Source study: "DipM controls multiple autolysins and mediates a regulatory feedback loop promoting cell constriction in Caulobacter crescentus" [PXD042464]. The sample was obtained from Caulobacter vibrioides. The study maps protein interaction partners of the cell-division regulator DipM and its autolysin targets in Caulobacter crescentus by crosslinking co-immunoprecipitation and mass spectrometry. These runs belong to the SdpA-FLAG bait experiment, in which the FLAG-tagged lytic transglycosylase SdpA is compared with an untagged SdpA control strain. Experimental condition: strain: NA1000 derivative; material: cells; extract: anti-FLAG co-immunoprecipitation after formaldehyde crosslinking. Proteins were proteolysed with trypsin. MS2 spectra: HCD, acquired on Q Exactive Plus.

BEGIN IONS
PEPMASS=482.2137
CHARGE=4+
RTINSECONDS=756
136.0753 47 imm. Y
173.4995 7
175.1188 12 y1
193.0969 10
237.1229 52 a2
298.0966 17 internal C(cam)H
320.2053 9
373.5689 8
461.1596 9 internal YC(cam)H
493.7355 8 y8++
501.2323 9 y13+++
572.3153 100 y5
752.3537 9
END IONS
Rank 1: TYC(cam)HYGTGNYHPQTAR, probability 90%
Mass error: -0.9 ppm
Matched intensity: 86%
Measured neutral mass: 1924.826 Da